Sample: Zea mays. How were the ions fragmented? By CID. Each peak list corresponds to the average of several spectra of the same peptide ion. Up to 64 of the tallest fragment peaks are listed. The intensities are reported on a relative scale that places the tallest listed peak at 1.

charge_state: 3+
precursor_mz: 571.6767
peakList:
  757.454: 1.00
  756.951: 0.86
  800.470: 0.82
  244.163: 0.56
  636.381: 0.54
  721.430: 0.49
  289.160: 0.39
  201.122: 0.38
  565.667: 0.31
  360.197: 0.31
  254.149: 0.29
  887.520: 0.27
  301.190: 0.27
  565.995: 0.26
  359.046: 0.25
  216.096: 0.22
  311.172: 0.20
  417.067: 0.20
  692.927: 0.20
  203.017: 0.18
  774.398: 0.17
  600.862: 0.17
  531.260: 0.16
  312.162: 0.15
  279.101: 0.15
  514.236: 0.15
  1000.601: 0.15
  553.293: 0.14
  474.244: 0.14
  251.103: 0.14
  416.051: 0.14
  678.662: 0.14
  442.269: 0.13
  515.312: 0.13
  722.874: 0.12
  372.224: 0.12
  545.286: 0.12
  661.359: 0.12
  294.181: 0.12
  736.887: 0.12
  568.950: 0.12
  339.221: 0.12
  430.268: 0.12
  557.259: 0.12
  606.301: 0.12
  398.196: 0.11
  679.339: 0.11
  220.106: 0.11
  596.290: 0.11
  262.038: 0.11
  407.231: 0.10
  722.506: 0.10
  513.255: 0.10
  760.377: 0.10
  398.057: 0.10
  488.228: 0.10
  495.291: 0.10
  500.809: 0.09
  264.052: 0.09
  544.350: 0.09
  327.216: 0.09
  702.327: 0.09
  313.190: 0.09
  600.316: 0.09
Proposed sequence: LSAGIASILESKLSVPK
Confidence: 0.99
PTMs: none
Chemical formula: C77H137N19O24
Monoisotopic mass: 1712.0084 Da
Share of listed intensity explained: 56%
Backbone bonds with an ion: 11 of 16
Fragment annotation:
201.122  b2
216.096  int. SAG
244.163  y2
254.149  b3-H2O
311.172  b4-H2O
313.190  int. AGIA
327.216  y6-H2O²⁺
430.268  y4
442.269  b5
495.291  b6-H2O
500.809  y9²⁺
565.667  prec-H2O³⁺
565.995  prec-NH3³⁺
600.316  b7
600.862  y11²⁺
636.381  y12²⁺
692.927  y13²⁺
721.430  y14²⁺
756.951  y15²⁺
757.454  y15²⁺ iso1
800.470  y16²⁺
887.520  y8
1000.601  y9